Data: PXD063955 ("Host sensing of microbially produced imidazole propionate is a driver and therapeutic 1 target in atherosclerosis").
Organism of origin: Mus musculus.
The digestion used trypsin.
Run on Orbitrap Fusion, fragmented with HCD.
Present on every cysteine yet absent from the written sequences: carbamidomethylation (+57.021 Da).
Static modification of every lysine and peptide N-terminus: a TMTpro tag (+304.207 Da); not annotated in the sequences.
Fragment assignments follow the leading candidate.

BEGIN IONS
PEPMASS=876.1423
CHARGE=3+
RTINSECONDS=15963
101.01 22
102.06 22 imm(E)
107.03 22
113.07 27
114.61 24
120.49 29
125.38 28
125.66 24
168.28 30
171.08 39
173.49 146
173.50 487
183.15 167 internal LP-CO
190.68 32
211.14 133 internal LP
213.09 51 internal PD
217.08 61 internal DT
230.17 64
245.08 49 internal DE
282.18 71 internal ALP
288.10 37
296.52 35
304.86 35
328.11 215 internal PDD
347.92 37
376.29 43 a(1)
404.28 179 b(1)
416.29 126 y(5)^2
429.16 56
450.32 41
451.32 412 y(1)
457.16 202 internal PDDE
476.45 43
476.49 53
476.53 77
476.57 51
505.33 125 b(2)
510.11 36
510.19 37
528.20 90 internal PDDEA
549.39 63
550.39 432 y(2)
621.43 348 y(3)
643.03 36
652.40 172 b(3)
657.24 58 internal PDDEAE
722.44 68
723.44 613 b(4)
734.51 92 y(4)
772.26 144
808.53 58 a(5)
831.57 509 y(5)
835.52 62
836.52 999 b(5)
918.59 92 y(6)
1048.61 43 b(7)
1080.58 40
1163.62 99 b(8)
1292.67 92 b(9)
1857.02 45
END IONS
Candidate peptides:
1. VTFALPDDEAEDTSPLAVK [99%]
Chemical formula: C105[13C]14H190N22[15N]4O39
Mass error: +0.6 ppm
Source protein: U3 small nucleolar ribonucleoprotein protein MPP10 (Mphosph10, Q810V0)
Location: 333-351
Species: Mus musculus
Observed mass: 2625.405 Da